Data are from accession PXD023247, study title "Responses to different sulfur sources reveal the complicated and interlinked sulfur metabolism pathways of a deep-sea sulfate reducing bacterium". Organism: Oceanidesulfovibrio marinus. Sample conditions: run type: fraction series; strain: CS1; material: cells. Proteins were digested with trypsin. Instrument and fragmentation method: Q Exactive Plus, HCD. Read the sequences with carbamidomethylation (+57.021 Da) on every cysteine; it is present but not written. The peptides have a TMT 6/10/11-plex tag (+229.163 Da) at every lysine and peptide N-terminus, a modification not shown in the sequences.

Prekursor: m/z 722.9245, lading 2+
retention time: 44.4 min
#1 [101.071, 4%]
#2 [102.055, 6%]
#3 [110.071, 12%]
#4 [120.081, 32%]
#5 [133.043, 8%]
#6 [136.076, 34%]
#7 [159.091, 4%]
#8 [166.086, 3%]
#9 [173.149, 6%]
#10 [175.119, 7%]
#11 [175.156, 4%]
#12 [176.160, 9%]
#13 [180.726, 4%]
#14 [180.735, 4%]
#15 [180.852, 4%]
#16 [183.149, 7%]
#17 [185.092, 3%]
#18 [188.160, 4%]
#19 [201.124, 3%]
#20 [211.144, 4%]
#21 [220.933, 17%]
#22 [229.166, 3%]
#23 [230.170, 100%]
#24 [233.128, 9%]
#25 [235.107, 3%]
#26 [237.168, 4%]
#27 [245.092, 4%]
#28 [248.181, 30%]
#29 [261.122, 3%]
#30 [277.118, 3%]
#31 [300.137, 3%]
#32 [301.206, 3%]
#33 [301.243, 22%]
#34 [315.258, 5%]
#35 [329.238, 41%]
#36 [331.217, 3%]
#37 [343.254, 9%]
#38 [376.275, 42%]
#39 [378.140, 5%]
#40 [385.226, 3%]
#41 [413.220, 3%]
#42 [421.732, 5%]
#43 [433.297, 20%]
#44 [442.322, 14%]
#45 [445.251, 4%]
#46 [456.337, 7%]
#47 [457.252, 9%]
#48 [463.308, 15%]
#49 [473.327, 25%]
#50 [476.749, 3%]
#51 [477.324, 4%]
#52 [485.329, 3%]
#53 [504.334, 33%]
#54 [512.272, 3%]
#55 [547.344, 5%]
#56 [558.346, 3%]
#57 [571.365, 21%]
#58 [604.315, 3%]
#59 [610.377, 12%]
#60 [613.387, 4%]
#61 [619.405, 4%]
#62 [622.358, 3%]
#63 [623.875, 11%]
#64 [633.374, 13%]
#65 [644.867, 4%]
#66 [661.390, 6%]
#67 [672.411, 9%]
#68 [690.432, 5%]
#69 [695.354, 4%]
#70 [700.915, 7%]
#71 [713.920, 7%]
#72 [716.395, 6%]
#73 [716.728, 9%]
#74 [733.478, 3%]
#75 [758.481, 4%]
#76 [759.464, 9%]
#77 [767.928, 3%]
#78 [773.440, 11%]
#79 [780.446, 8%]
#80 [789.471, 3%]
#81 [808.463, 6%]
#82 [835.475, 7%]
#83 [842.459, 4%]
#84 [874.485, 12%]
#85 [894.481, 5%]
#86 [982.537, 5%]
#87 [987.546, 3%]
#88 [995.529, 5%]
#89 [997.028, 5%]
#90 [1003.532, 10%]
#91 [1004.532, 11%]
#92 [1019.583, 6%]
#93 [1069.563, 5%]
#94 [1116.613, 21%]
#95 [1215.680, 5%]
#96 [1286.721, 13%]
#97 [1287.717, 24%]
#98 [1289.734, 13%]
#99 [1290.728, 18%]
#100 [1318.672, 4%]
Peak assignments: 376.275 = y1, 463.308 = y2, 610.377 = y3, 773.440 = y4, 874.485 = y5, 1003.532 = y6, 1116.613 = y7, 329.238 = b1, 442.322 = b2, 571.365 = b3, 672.411 = b4, 835.475 = b5, 982.537 = b6, 301.243 = a1, 713.920 = p-H2O(2+), 102.055 = immonium E, 120.081 = immonium F, 136.076 = immonium Y, 230.170 = cleaved tag, 1004.532 = y6 13C
Candidate: VLETYFSK
Certainty: 99%
Other contenders: -
Modified residues: only the fixed ones
Calculated monoisotopic mass: 1443.8379 Da
Mass error: -2.4 ppm
Backbone bonds with an ion: 7 of 7
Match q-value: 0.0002
Observed mass: 1443.834 Da
Stretches of unproven order: none
Looks chimeric with: AIAQNDASCVVFGMPK, charge 3, m/z 722.72; its peaks: 473.327 = y2, 485.329 = b3, 613.387 = b4, 661.390 = y4, 808.463 = y5, 842.459 = b6